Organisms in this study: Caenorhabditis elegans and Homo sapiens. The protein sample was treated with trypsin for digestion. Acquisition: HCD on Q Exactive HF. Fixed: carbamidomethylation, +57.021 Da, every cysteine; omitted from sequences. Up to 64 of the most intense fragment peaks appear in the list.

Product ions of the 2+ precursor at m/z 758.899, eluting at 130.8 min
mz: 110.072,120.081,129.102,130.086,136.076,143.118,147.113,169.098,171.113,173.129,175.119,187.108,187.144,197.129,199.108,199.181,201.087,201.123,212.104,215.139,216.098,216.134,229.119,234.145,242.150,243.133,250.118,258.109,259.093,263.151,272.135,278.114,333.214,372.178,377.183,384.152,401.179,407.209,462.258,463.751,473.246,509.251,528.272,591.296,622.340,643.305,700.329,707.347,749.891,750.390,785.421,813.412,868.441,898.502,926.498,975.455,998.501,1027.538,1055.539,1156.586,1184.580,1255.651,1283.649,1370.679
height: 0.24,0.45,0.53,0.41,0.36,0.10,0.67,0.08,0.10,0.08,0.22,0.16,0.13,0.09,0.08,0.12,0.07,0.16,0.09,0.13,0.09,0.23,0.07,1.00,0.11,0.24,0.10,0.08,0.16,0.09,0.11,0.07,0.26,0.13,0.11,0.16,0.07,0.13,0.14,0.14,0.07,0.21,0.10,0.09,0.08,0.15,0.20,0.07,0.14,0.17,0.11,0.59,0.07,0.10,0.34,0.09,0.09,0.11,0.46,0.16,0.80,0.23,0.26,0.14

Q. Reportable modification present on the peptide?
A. No.

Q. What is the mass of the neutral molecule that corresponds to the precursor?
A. The neutral mass is 1515.783 Da, from (m/z − 1.00728) × 2.

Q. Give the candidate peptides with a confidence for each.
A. RDELEGILEEVSK
Confidence in the match: very high

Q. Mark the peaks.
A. y1-18 = 129.102, y1-17 = 130.086, int GI-28 = 143.118, y1 = 147.113, int VS-18 = 169.098, int GI = 171.113, int VS = 187.108, int EV-28 = 201.123, int EL-28 = 215.139, y2-18 = 216.134, int EV = 229.119, y2 = 234.145, int EL = 243.133, int EE = 259.093, b2 = 272.135, y3 = 333.214, int ELE = 372.178, b3-17 = 384.152, b3 = 401.179, b7^2 = 407.209, y4 = 462.258, b8^2 = 463.751, b9^2 = 528.272, y5 = 591.296, b5 = 643.305, b6 = 700.329, p-18^2 = 749.891, p-17^2 = 750.390, a7 = 785.421, b7 = 813.412, a8 = 898.502, b8 = 926.498, a9 = 1027.538, b9 = 1055.539, a10 = 1156.586, b10 = 1184.580, a11 = 1255.651, b11 = 1283.649, b12 = 1370.679

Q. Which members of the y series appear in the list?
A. y1, y2, y3, y4 and y5.

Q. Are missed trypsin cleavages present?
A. The number of missed sites is 1: after R1.

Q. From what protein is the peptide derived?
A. Non-muscle myosin heavy chain II (nmy-2, Q22869, Caenorhabditis elegans), residues 927 to 939.